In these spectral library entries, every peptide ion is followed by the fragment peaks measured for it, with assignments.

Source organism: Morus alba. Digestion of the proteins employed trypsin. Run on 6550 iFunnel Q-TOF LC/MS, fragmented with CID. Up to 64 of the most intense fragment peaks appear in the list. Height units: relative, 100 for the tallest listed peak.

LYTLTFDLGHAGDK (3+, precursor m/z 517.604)
[
{55.052, 7.0}
{72.080, 76.8}
{84.080, 17.4} = Imm-K-NH3
{86.095, 100.0} = Imm-L/I
{120.079, 26.9} = Imm-F
{125.069, 13.8}
{130.089, 7.5} = y1-NH3
{136.073, 60.0} = Imm-Y
{137.079, 6.9} = Imm-Y iso1
{147.111, 20.8} = y1
{187.107, 8.3}
{187.142, 50.7}
{215.100, 23.6}
{215.140, 39.1}
{225.157, 8.3}
{230.113, 8.0}
{249.159, 96.0} = a2
{264.130, 10.1} = y5++
{266.125, 9.6} = int GHA
{277.154, 23.3} = b2
{278.163, 12.5}
{288.167, 8.0}
{300.154, 19.3}
{316.176, 15.2}
{354.139, 11.5}
{364.145, 10.9} = int TFD
{371.222, 8.9}
{377.702, 7.3}
{381.223, 9.0}
{390.195, 14.4} = y4
{399.185, 7.0}
{406.699, 7.9} = y8++
{419.889, 7.0}
{437.731, 6.2}
{473.270, 7.3} = b4-H2O
{489.300, 6.4}
{496.255, 9.6}
{504.606, 10.5}
{511.207, 6.9}
{511.598, 32.6} = p-H2O+++
{527.254, 9.2} = y5
{530.752, 31.0} = y10++
{531.260, 19.7}
{575.322, 19.5}
{576.334, 26.2}
{584.276, 11.4} = y6
{587.301, 26.4} = y11++
{628.814, 8.0} = y12-H2O++
{637.326, 7.8}
{637.817, 71.4} = y12++
{638.328, 40.9}
{643.317, 6.2}
{688.397, 23.6}
{690.397, 6.1}
{698.349, 7.8}
{719.344, 16.5} = y13++
{790.428, 11.1}
{812.380, 19.4} = y8
{813.396, 11.0}
{822.370, 6.4}
{864.435, 10.7}
{874.478, 9.8}
{959.452, 9.1} = y9
{1060.499, 9.3} = y10
]
ID confidence: probable

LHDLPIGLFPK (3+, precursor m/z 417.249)
[
{69.068, 19.0}
{70.065, 44.2} = Imm-P
{75.042, 10.1}
{84.042, 7.0}
{86.094, 100.0} = Imm-L/I
{101.107, 11.3} = Imm-K
{111.039, 17.9}
{121.058, 5.6}
{129.101, 6.5} = y1-H2O
{136.072, 6.0}
{143.115, 6.5}
{165.024, 5.5}
{213.158, 9.1}
{219.112, 14.0}
{242.921, 12.7}
{244.168, 8.9} = y2
{245.128, 11.6} = int FP
{251.145, 10.5} = b2
{285.164, 11.6}
{288.660, 48.6} = b5++
{294.868, 10.1}
{308.178, 5.6}
{309.598, 11.3}
{315.194, 10.1}
{318.178, 5.4} = int GLF
{318.333, 5.5}
{329.193, 6.5}
{331.132, 8.2}
{331.209, 18.6}
{335.754, 9.2}
{335.786, 5.4}
{344.149, 13.3}
{348.206, 9.2}
{348.345, 7.0}
{353.131, 6.9}
{357.089, 7.6}
{357.111, 9.3}
{357.837, 6.7}
{366.180, 10.1} = b3
{370.240, 9.3}
{374.789, 11.7}
{386.742, 7.6}
{394.166, 18.7}
{398.919, 15.4}
{399.456, 5.7}
{399.864, 7.4}
{407.825, 11.7}
{426.811, 5.4}
{437.102, 7.1}
{439.252, 10.9} = int DLPI
{451.255, 5.8}
{464.806, 10.5}
{471.226, 5.6}
{479.257, 58.9} = b4
{504.309, 10.0} = y4
{512.625, 14.4}
{529.241, 12.4}
{558.316, 5.6}
{561.334, 30.6} = y5
{563.370, 11.9}
{576.316, 20.1} = b5
{646.173, 6.6}
{746.421, 8.7} = b7
{748.847, 5.5}
]
ID confidence: probable

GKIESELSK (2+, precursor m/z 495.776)
[
{84.079, 23.0} = Imm-K-NH3
{88.039, 11.2}
{129.100, 57.0} = y1-H2O
{130.083, 22.7} = y1-NH3
{157.708, 7.0}
{169.094, 37.5} = b2-NH3
{186.125, 44.5} = b2
{197.163, 11.7}
{200.166, 11.2}
{214.128, 20.1}
{214.982, 10.1}
{216.135, 5.7} = y2-H2O
{217.085, 23.0}
{225.098, 29.2}
{234.141, 41.1} = y2
{241.160, 25.8}
{248.137, 18.0}
{254.133, 7.9}
{254.188, 11.1}
{281.191, 6.6} = b3-H2O
{297.149, 8.7}
{337.147, 7.7}
{341.092, 32.9}
{346.128, 17.2}
{347.226, 18.7} = y3
{386.702, 5.4}
{393.217, 8.7}
{398.721, 41.1}
{399.955, 8.1}
{400.774, 9.6}
{411.137, 30.0}
{424.833, 37.3}
{428.248, 20.8} = b4
{441.194, 24.3}
{441.805, 38.6}
{447.117, 16.4}
{450.126, 16.3}
{451.362, 10.1}
{459.820, 5.7}
{460.215, 7.5}
{462.641, 12.2}
{464.265, 7.0}
{464.664, 14.2}
{464.708, 10.7}
{478.248, 11.6}
{480.242, 18.0}
{515.284, 7.7} = b5
{535.210, 6.7}
{563.317, 8.4}
{572.289, 8.8}
{587.252, 18.7}
{589.325, 5.7}
{664.859, 14.7}
{674.347, 10.1} = y6-H2O
{675.339, 7.3}
{691.336, 6.5}
{692.340, 64.7} = y6
{732.381, 8.4}
{758.417, 6.6}
{779.338, 13.1}
{805.434, 100.0} = y7
{843.284, 10.3}
{845.423, 6.1}
{875.382, 6.7}
]
ID confidence: secure

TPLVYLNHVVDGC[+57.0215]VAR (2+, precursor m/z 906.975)
[
{59.050, 49.0}
{70.065, 21.2} = Imm-P
{86.070, 55.3}
{86.094, 21.9} = Imm-L/I
{199.110, 41.9} = b2
{213.159, 47.2}
{214.114, 32.6}
{215.139, 24.5}
{294.181, 19.8} = b3-H2O
{337.214, 27.9}
{345.212, 24.2}
{347.175, 19.8}
{348.130, 20.0}
{357.154, 24.2}
{383.267, 20.5}
{409.278, 21.9}
{411.258, 20.0} = b4
{476.209, 19.7}
{479.226, 21.9}
{481.277, 52.3}
{503.238, 22.6}
{525.227, 33.1}
{562.271, 72.5} = y5
{574.319, 52.6} = b5
{583.303, 18.9}
{603.290, 24.5}
{639.365, 31.7}
{643.270, 52.4}
{687.405, 33.8} = b6
{693.833, 42.5}
{742.849, 72.8}
{751.865, 22.8}
{762.935, 29.8}
{776.370, 51.6} = y7
{807.912, 35.6} = y14++
{807.943, 31.7}
{809.693, 19.7}
{821.288, 20.0}
{821.418, 19.2}
{833.803, 26.8}
{838.435, 38.3}
{841.447, 21.0}
{844.207, 26.3}
{874.065, 27.5}
{875.435, 45.1} = y8
{879.505, 29.1}
{883.825, 21.1}
{884.966, 100.0}
{885.407, 20.7}
{888.346, 19.2}
{892.821, 23.8}
{897.967, 51.6} = p-H2O++
{898.454, 42.4} = p-NH3++
{898.944, 41.3}
{908.970, 31.1}
{928.832, 23.2}
{956.760, 44.2}
{1037.581, 57.0} = b9
{1103.469, 19.0}
{1126.535, 48.1} = y10
{1402.661, 23.4} = y12
{1501.763, 32.3} = y13
{1614.820, 20.1} = y14
{1615.858, 25.6}
]
ID confidence: secure